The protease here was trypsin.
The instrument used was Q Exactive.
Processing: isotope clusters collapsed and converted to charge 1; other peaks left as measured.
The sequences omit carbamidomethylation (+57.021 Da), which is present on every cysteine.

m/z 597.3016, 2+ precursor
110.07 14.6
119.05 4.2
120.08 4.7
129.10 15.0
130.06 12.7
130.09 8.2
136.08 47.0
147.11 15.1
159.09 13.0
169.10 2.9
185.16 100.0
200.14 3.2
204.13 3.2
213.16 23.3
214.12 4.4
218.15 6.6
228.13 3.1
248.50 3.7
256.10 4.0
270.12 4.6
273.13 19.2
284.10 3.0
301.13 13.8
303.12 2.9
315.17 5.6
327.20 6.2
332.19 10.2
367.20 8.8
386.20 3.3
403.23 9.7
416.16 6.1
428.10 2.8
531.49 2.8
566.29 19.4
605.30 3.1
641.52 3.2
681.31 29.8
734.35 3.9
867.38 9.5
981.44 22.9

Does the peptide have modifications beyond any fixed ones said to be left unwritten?
Modifications to report: none.

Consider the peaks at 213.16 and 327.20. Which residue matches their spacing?
Gap: 114.04 | Match: asparagine (N) | Residue mass: 114.04

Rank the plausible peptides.
LVNWDYANAK (prob. 99%)

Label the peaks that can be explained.
129.10 → y1-H2O
130.09 → y1-NH3
136.08 → Imm-Y
147.11 → y1
159.09 → Imm-W
185.16 → a2
200.14 → y2-H2O
213.16 → b2
214.12 → internal VN
218.15 → y2
301.13 → internal NW
315.17 → y3-NH3
327.20 → b3
332.19 → y3
386.20 → y4-NH3
403.23 → y4
416.16 → internal NWD
566.29 → y5
681.31 → y6
867.38 → y7
981.44 → y8

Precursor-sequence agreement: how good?
The expected m/z is 597.3011, making the error +0.8 ppm.

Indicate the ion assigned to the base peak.
At m/z 185.16: a2, corresponding to the first 2 residues (LV), charge 1+, minus CO.